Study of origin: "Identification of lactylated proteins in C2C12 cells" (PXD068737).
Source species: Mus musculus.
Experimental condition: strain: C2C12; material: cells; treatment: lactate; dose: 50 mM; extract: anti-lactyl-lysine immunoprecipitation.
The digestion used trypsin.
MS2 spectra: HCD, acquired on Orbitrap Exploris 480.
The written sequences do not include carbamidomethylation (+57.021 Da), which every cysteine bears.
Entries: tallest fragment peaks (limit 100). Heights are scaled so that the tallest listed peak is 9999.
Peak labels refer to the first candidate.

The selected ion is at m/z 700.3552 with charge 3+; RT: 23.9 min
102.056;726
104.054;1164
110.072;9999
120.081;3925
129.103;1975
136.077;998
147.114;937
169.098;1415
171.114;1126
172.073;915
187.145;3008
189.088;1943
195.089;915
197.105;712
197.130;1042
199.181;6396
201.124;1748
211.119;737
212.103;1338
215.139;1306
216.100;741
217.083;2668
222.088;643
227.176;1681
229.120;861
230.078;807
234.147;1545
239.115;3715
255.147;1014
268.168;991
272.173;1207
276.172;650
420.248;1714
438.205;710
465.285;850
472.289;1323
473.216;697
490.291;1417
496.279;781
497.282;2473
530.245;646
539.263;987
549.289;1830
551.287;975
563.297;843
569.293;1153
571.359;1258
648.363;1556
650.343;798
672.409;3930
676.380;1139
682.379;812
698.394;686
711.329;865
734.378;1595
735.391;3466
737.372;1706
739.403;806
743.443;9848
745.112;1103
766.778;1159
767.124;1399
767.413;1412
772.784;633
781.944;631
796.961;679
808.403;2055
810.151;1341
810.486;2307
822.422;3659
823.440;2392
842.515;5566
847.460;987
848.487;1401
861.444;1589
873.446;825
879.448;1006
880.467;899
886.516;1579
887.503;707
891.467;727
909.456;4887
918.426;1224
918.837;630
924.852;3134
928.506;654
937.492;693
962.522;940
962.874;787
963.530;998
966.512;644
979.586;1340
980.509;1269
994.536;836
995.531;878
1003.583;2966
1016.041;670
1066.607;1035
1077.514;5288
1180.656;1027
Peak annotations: 147.114 (y1), 234.147 (y2), 420.248 (y4), 549.289 (y5), 648.363 (y6), 735.391 (y7), 822.422 (y8), 909.456 (y9), 569.293 (y11^2), 217.083 (b2), 734.378 (b6), 847.460 (b7), 1077.514 (b9), 539.263 (b9^2), 129.103 (y1-H2O), 189.088 (a2), 102.056 (imm(E)), 120.081 (imm(F))
Suggested sequence: SEFKLEIDDLSSSVESVSK (confident, 99%)
Calculated monoisotopic mass: 2098.0318 Da; Precursor error: +5.7 ppm; Matched intensity: 24%; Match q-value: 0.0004; Source protein: Myosin-3 (Myh3, P13541); Position in protein: 1223-1241; Neutral mass: 2098.044 Da; Order taken from the database: S1-E2, F3-E6, S16-V17